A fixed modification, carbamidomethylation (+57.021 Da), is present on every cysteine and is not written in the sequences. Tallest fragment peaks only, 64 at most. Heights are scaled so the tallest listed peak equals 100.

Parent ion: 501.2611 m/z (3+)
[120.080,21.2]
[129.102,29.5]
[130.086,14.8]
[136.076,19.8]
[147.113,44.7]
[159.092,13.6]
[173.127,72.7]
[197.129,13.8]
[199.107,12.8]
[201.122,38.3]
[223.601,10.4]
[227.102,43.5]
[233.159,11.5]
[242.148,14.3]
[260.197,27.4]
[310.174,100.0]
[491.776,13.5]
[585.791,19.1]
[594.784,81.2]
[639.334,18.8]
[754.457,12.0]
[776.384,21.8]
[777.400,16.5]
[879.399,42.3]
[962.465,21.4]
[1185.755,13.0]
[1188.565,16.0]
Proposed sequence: LSLPEWHTLDYK, probability 0.99
Formula: C71H104N16O20
Theoretical neutral mass: 1500.7613 Da
Precursor mass error: +0.1 ppm
Source protein: Nsp1_C domain-containing protein (npp-11, O01576)
Neutral mass: 1500.761 Da
Labelled peaks: 147.113 (y(1)), 310.174 (y(2)), 639.334 (y(5)), 776.384 (y(6)), 962.465 (y(7)), 1188.565 (y(9)), 594.784 (y(9)++), 201.122 (b(2)), 129.102 (y(1)-H2O), 130.086 (y(1)-NH3), 173.127 (a(2)), 199.107 (internal-PE-CO), 227.102 (internal-PE), 136.076 (imm(Y)), 159.092 (imm(W))

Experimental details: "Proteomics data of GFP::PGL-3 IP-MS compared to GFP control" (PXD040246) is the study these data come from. The sample was taken from Caenorhabditis elegans. Experimental condition: material: embryos; treatment: heat stress (26 °C); extract: GFP-Trap immunoprecipitation. Peptides were generated by digestion with trypsin. Mass spectrometer: Orbitrap Exploris 480. Fragmentation method: HCD.